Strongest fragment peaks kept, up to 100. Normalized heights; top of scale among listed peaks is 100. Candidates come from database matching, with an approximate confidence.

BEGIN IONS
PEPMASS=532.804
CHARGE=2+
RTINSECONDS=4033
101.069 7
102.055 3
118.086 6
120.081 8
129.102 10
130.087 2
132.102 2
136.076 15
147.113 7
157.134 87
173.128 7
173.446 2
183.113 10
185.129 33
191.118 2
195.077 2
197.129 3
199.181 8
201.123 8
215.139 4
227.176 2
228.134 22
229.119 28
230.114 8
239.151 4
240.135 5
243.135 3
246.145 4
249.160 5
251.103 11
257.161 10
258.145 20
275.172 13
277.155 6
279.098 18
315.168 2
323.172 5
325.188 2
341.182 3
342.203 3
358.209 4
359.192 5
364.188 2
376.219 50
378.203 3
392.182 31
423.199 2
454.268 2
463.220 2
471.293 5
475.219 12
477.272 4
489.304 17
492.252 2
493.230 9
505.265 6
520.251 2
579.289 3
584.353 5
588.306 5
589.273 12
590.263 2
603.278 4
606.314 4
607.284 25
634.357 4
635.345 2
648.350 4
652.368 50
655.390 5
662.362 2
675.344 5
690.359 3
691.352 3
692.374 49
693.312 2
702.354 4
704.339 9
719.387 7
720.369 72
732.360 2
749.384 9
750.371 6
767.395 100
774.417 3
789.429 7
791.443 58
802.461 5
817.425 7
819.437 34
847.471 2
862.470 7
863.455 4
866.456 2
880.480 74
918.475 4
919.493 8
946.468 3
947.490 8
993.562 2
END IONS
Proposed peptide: ALIDYLTQK, probability 99%
Calculated monoisotopic mass: 1063.5914 Da | Share of listed intensity explained: 58% | Bond coverage: 8 of 8 | Protein: Vam6/Vps39-like protein (VPS39, Q96JC1) | Residues the ladder does not order: none
Peaks accounted for: 147.113 is y1 | 275.172 is y2 | 376.219 is y3 | 489.304 is y4 | 652.368 is y5 | 767.395 is y6 | 880.480 is y7 | 993.562 is y8 | 185.129 is b2 | 129.102 is y1-H2O | 130.087 is y1-NH3 | 257.161 is y2-H2O | 258.145 is y2-NH3 | 358.209 is y3-H2O | 359.192 is y3-NH3 | 471.293 is y4-H2O | 634.357 is y5-H2O | 635.345 is y5-NH3 | 749.384 is y6-H2O | 750.371 is y6-NH3 | 862.470 is y7-H2O | 863.455 is y7-NH3 | 157.134 is a2 | 197.129 is int LT-H2O | 199.181 is int LI-CO | 201.123 is int ID-CO | 215.139 is int LT | 227.176 is int LI | 229.119 is int ID | 230.114 is int TQ | 249.160 is int YL-CO | 251.103 is int DY-CO | 277.155 is int YL | 279.098 is int DY | 342.203 is int LID | 378.203 is int YLT | 392.182 is int IDY | 493.230 is int DYLT | 505.265 is int LIDY | 136.076 is imm. Y

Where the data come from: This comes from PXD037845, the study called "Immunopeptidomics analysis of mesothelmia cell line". Sampled organism(s): Homo sapiens. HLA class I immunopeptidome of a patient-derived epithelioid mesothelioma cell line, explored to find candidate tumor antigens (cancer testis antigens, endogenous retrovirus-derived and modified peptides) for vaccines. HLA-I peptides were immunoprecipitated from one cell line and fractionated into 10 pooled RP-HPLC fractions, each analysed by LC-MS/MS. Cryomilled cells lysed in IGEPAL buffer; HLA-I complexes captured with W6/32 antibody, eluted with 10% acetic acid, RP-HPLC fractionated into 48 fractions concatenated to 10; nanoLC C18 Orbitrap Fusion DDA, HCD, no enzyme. Protease treatment was omitted before the peptides were measured. Data acquired on Orbitrap Fusion.